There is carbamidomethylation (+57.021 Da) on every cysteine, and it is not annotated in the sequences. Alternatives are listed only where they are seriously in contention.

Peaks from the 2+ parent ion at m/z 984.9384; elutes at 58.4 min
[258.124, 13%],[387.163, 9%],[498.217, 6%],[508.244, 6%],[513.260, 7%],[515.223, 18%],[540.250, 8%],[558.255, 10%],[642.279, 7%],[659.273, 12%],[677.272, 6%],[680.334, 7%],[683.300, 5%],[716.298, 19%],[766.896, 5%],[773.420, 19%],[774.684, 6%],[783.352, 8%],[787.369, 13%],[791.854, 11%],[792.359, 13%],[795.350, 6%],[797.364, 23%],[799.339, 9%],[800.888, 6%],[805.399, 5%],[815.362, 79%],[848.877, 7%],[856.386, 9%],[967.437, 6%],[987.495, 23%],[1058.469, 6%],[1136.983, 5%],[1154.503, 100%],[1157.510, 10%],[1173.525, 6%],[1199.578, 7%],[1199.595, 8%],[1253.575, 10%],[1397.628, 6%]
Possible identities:
- AWEQGSGVPDFDTAEGFR (confidence 99%)
Molecular formula: C87H121N23O30
Calculated mass: 1967.8650 Da
Precursor error: -1.4 ppm
Explained intensity: 67%
Species: Homo sapiens
Measured neutral mass: 1967.862 Da
Peptide ends: one end was not made by the enzyme
Peaks accounted for:
* 258.12 = b2
* 387.16 = b3
* 508.24 = y4
* 515.22 = b4
* 659.27 = b6
* 680.33 = y6
* 716.30 = b7
* 783.35 = y15-NH3^2
* 787.37 = a8
* 791.85 = y15^2
* 792.36 = y15^2 iso1
* 795.35 = y7
* 797.36 = b8-H2O
* 815.36 = b8
* 856.39 = y16^2
* 1154.50 = y10
* 1253.58 = y11
* 1397.63 = y13

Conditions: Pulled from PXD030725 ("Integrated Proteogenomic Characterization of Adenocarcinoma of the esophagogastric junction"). The analysed material came from Homo sapiens. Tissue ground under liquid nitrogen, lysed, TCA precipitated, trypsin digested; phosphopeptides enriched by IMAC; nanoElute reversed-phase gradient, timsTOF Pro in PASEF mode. Sample conditions: material: esophagogastric junction tissue. Digestion of the proteins employed trypsin.